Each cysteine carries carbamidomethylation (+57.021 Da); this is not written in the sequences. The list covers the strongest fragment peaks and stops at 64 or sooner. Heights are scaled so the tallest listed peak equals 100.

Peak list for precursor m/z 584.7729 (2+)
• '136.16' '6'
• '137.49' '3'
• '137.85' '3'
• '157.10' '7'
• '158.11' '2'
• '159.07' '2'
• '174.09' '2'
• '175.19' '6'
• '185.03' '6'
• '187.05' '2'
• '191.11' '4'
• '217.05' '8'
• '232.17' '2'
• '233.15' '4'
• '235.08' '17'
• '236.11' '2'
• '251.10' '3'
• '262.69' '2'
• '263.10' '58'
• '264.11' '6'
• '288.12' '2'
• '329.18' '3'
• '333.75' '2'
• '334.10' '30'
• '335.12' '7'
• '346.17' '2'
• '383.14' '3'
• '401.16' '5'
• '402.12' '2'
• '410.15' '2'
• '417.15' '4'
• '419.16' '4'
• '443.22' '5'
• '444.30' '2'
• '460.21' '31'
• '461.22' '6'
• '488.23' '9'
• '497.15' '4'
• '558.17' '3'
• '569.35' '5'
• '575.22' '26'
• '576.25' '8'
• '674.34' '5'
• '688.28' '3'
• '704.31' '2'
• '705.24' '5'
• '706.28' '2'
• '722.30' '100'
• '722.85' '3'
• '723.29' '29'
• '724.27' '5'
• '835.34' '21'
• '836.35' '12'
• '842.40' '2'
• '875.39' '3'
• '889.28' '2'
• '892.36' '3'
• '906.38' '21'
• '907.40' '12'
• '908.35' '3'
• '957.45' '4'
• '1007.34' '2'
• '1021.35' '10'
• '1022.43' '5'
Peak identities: 175.19 -> y1 +R, 232.17 -> y2 +G, 346.17 -> y3 +N, 460.21 -> y4 +N, 575.22 -> y5 +D, 288.12 -> y5++, 722.30 -> y6 +F, 835.34 -> y7 +I, 906.38 -> y8 +A, 1021.35 -> y9 +D, 263.10 -> b2 +FD, 334.10 -> b3 +A, 157.10 -> y1-H2O, 329.18 -> y3-NH3, 443.22 -> y4-NH3, 558.17 -> y5-NH3, 704.31 -> y6-H2O, 705.24 -> y6-NH3, 235.08 -> a2, 419.16 -> a4, 461.22 -> y4 isotope, 706.28 -> y6-NH3 isotope, 836.35 -> y7 isotope, 907.40 -> y8 isotope, 1022.43 -> y9 isotope
Best hit: FDAIFDNNGR 0.99
PTMs: none | Molecular formula: C51H73N15O17 | Theoretical neutral mass: 1167.5309 Da | Matched intensity: 70% | Protein: UDP-glucose 4-epimerase (Tery_4630, Q10VX2) | Residues: 64-73 | Protein's organism: Trichodesmium erythraeum

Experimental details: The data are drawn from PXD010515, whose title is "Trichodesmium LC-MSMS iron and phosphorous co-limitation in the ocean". The biological source of the sample is Trichodesmium erythraeum IMS101. Protein digestion was performed with trypsin. The measurements were made on Orbitrap Fusion. Fragment tolerance: 0.5 m/z.